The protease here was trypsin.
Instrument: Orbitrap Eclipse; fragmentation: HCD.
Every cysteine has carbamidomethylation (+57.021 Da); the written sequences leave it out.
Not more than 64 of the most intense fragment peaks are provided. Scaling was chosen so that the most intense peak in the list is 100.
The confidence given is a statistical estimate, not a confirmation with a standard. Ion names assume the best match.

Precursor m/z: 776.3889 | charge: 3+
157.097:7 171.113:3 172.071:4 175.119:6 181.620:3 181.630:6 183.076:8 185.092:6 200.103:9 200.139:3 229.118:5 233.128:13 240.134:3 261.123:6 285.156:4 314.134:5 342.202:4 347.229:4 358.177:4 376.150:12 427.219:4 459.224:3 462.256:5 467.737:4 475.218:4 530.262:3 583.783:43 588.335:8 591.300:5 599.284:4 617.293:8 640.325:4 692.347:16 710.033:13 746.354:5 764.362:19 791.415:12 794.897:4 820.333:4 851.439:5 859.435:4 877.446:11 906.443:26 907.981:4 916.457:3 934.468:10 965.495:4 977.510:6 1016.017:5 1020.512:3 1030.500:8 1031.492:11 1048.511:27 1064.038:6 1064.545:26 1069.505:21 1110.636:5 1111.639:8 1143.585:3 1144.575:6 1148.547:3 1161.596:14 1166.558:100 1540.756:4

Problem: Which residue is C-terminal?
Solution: K = lysine.

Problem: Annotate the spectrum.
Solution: 157.097 [a2], 171.113 [internal-LG], 172.071 [internal-GN], 185.092 [b2], 233.128 [internal-PY-CO], 261.123 [internal-PY], 285.156 [internal-LGN], 347.229 [y3], 358.177 [internal-PPY], 376.150 [internal-PYD], 459.224 [internal-PPYT], 462.256 [y4], 475.218 [internal-PYDV], 530.262 [internal-PPYTA], 583.783 [y10++], 591.300 [y5], 599.284 [b6-H2O], 617.293 [b6], 640.325 [y11++], 692.347 [y6], 746.354 [b7-H2O], 764.362 [b7], 791.415 [y7], 859.435 [b8-H2O], 877.446 [b8], 906.443 [y8], 916.457 [b9-H2O], 934.468 [b9], 1020.512 [a10], 1030.500 [b10-H2O], 1031.492 [b10-NH3], 1048.511 [b10], 1069.505 [y9], 1143.585 [b11-H2O], 1144.575 [b11-NH3], 1148.547 [y10-H2O], 1161.596 [b11], 1166.558 [y10]

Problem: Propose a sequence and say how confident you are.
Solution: SPPYTAFLGNLPYDVTEDSIK
Probability correct: 99%